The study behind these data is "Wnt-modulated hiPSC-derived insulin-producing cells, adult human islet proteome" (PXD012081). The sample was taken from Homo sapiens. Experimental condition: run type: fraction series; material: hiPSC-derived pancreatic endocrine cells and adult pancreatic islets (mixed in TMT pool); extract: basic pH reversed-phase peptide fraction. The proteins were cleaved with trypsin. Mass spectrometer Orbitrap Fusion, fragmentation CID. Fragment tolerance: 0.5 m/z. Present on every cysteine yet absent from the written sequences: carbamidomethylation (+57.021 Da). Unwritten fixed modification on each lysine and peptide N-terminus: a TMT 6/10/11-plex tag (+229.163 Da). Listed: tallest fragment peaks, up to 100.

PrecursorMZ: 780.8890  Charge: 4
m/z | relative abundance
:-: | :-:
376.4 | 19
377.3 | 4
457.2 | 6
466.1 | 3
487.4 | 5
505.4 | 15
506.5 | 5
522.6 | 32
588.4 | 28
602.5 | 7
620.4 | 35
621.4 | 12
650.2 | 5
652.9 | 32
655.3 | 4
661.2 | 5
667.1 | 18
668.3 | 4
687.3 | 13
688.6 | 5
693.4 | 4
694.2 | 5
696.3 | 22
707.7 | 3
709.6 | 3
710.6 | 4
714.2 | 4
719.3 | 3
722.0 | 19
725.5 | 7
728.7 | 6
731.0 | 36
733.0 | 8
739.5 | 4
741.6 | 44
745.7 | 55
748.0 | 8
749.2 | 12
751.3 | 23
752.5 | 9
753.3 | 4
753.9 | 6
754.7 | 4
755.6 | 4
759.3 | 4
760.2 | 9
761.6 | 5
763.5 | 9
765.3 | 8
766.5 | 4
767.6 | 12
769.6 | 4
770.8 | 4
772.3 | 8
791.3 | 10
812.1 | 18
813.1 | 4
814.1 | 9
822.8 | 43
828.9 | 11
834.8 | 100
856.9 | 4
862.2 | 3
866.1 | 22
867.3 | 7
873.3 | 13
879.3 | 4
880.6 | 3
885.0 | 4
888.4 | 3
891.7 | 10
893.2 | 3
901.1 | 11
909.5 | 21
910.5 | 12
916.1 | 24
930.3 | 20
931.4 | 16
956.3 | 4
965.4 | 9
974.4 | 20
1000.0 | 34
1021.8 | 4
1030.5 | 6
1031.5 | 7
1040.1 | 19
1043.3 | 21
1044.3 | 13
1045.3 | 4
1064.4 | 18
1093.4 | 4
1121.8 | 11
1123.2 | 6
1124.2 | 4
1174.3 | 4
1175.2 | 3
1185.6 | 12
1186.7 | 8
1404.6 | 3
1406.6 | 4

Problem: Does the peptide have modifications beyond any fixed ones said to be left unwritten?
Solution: No, nothing to report.

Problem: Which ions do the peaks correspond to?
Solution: 376.4: y1 or y4²⁺, 505.4: y2, 506.5: y2 iso1, 620.4: y3, 621.4: y3 iso1, 696.3: b4-H2O or b10²⁺, 714.2: b4, 731.0: y14³⁺, 751.3: y4, 752.5: y4 iso1, 822.8: y9²⁺, 866.1: y10²⁺, 879.3: y5, 909.5: y11²⁺, 930.3: b6, 974.4: y12²⁺, 1000.0: b13²⁺, 1043.3: b7, 1044.3: b7 iso1, 1064.4: b14²⁺, 1121.8: b15²⁺, 1185.6: b16²⁺

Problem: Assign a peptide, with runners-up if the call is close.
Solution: LQQDSEIMESSYKEDQMDEK (high, 99%)

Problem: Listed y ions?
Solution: y2, y3, y4, y5, y9, y10, y11, y12 and y14.